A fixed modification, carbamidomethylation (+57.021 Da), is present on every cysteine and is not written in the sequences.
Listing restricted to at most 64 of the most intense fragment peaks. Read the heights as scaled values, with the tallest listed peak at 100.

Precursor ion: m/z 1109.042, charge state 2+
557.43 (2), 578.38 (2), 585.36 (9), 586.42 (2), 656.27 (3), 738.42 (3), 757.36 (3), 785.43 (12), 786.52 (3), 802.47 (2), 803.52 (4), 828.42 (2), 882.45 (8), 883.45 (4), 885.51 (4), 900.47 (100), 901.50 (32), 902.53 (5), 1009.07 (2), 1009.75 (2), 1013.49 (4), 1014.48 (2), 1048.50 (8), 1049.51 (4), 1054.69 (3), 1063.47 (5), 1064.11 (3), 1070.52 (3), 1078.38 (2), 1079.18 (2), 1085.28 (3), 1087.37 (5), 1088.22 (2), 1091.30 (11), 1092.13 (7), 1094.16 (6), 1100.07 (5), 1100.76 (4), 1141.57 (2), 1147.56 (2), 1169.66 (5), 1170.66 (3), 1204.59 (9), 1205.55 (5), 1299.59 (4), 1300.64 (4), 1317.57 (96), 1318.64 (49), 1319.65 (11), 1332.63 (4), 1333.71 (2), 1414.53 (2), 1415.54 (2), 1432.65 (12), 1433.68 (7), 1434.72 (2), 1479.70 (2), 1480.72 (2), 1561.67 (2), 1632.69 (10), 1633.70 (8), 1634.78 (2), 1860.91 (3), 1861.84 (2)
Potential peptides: no confident match
Observed mass: 2216.069 Da

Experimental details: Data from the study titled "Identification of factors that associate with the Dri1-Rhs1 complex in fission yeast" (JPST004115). Protease: trypsin. These are CID spectra acquired on LTQ Orbitrap. Fragment masses are of low resolution, good to about 0.5 m/z.